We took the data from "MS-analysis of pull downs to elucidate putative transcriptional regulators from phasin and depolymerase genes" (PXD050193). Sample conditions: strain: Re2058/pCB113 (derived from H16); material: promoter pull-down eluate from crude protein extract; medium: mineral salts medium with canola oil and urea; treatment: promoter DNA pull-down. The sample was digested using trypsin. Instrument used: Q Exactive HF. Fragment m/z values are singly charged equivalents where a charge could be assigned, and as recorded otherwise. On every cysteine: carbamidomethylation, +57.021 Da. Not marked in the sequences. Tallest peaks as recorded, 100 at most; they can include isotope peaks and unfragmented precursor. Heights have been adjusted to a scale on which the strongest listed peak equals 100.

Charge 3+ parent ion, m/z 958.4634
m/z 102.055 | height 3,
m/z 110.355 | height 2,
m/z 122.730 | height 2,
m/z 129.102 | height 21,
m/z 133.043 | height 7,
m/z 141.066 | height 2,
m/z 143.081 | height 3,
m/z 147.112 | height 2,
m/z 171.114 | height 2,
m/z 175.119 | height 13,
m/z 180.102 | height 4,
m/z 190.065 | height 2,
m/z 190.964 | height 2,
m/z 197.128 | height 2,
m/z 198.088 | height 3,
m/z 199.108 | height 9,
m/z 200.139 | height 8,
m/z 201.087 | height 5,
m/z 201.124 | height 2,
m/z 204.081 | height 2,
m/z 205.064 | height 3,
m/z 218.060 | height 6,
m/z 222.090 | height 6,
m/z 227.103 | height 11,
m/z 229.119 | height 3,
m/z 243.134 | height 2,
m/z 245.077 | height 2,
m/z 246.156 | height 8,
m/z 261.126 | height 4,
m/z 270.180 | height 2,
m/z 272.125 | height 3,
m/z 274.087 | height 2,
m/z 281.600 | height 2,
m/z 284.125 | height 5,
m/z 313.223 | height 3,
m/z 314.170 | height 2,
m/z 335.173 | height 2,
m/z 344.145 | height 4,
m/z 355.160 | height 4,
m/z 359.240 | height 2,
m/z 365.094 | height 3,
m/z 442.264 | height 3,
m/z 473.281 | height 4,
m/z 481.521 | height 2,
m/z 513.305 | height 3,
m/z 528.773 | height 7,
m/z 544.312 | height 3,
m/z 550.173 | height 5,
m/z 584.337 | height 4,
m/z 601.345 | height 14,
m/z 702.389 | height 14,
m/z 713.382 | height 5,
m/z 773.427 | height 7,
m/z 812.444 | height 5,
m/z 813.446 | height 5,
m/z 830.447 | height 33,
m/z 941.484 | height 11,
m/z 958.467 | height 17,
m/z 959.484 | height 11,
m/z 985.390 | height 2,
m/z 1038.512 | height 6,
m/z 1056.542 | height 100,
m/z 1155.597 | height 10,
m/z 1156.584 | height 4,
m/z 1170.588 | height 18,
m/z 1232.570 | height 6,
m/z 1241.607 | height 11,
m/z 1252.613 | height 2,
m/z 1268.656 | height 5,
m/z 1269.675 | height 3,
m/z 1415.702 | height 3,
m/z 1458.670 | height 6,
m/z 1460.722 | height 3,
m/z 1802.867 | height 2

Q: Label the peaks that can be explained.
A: y1 +R at 175.12, y2 +A at 246.16, y3 +I at 359.24, y4 +N at 473.28, y5 +A at 544.31, y6 +G at 601.35, y7 +T at 702.39, y8 +A at 773.43, y9 +G at 830.45, y11 +PE at 1056.54, y12 +N at 1170.59, y13 +A at 1241.61, y15 +GC at 1458.67, b2 +AK at 200.14, b3 +I at 313.22, b4 +E at 442.26, b5 +A at 513.31, b6 +A at 584.34, b7 +E at 713.38, b8 +V at 812.44, b9 +E at 941.48, b10++ +D at 528.77, b11 +V at 1155.60, b12 +L at 1268.66, b13 +M[Oxidation] at 1415.70, b10-H2O at 1038.51, parent+++ at 958.47, internal-AA at 143.08, internal-GC-CO at 190.07, internal-PE-CO at 199.11, internal-EA at 201.09, internal-EV-CO at 201.12, internal-M[Oxidation]G at 205.06, internal-GC at 218.06, internal-PE at 227.10, internal-EV at 229.12, internal-IE at 243.13, internal-ED at 245.08, internal-LM[Oxidation] at 261.13, internal-EAA at 272.13, internal-PEG at 284.13, internal-IEA at 314.17, internal-VED at 344.15, internal-PEGA at 355.16, internal-M[Oxidation]GC at 365.09, immonium E at 102.06, immonium C(cam) at 133.04, b8 iso1 at 813.45

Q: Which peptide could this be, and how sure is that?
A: AKIEAAEVEDVLM[Oxidation]GCANPEGATGANIAR
Match confidence: 99%

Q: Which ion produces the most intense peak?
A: The peak at m/z 1056.542 belongs to y11, i.e. the last 11 residues (PEGATGANIAR), charge 1+.

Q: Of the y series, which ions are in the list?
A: y1, y2, y3, y4, y5, y6, y7, y8, y9, y11, y12, y13 and y15.

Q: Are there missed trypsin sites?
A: The missed-cleavage count is 1, with no cut after K2.

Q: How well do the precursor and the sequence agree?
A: The expected m/z is 958.4638, making the error -0.4 ppm.